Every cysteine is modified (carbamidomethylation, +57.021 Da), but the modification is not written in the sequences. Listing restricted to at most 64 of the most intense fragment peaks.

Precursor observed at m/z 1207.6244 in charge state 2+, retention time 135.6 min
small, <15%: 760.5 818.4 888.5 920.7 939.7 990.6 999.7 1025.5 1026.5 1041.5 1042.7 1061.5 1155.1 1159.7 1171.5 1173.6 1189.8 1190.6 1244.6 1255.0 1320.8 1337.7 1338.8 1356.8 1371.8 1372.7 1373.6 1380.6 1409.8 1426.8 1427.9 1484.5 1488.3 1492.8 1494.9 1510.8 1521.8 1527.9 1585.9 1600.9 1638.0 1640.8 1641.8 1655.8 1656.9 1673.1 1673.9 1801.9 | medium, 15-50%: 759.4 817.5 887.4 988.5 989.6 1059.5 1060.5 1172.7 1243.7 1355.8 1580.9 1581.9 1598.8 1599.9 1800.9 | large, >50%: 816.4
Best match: SQVDAIGASTLQAIATAGPEMQVR
Probability: 99%
PTMs: none
Error: +2.9 ppm
Share of listed intensity explained: 72%
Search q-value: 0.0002
Residues whose order the peaks leave open: S1-I6, G7-S9, T10-L11, P19-R24
Fragment assignments: 759.4 is y6, 760.5 is y6 13C, 816.4 is y7, 817.5 is y7 13C, 887.4 is y8, 888.5 is y8 13C, 988.5 is y9, 1025.5 is b11-H2O, 1026.5 is b11-NH3, 1041.5 is y10-H2O or y21-H2O²⁺, 1059.5 is y10, 1060.5 is y10 13C, 1155.1 is y23-H2O²⁺, 1171.5 is b12, 1172.7 is y11, 1173.6 is y11 13C, 1243.7 is y12, 1244.6 is y12 13C, 1337.7 is b14-H2O, 1338.8 is b14-NH3, 1355.8 is b14, 1356.8 is b14 13C, 1371.8 is y13, 1409.8 is b15-NH3, 1426.8 is b15, 1427.9 is b15 13C, 1510.8 is b16-NH3, 1527.9 is b16, 1580.9 is b17-H2O, 1585.9 is y15, 1598.8 is b17, 1599.9 is b17 13C, 1638.0 is b18-H2O, 1800.9 is y18, 1801.9 is y18 13C

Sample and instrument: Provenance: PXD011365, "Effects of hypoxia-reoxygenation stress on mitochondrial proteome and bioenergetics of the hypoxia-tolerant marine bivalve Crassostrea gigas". Sample organism: Magallana gigas. Sample details: material: gill mitochondria; extract: phosphoprotein-enriched mitochondrial proteins. Peptides were generated by digestion with trypsin. Note that fragmentation was by CID. MS2 resolution: low (0.5 m/z tolerance).